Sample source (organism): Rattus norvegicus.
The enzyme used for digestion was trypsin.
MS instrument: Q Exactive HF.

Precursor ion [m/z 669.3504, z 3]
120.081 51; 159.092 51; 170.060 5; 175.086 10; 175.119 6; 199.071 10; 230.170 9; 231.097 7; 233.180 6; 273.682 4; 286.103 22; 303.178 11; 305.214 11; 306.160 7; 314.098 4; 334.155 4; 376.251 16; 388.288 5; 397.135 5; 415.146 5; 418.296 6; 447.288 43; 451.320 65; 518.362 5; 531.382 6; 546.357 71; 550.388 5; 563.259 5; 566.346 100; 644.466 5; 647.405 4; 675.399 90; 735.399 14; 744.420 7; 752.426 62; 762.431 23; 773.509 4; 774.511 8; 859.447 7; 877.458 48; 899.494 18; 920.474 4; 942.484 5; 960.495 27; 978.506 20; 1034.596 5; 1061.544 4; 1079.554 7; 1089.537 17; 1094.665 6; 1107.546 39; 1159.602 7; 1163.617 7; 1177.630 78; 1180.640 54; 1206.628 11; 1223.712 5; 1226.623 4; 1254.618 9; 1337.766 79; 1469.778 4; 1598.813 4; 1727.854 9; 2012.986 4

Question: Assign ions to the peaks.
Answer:
  451.320 y1+
  566.346 y2+
  752.426 y3+
  899.494 y4+
  376.251 b1+
  447.288 b2+
  546.357 b3+
  675.399 b4+
  762.431 b5+
  877.458 b6+
  978.506 b7+
  1107.546 b8+
  1254.618 b9+
  735.399 y3-NH3+
  744.420 b5-H2O+
  859.447 b6-H2O+
  960.495 b7-H2O+
  1089.537 b8-H2O+
  518.362 a3+
  647.405 a4+
  1079.554 a8+
  1226.623 a9+
  231.097 TE internal
  306.160 FW-CO internal
  334.155 FW internal
  120.081 imm(F)
  159.092 imm(W)
  305.214 tag ion

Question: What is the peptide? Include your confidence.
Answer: [+304.2071]-AAVESDTEFWDK[+304.2071]
Confidence in the match: 0.99

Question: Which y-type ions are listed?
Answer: y1, y2, y3 and y4.

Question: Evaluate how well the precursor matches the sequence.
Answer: Compared with the calculated m/z (669.3503), the error amounts to +0.2 ppm.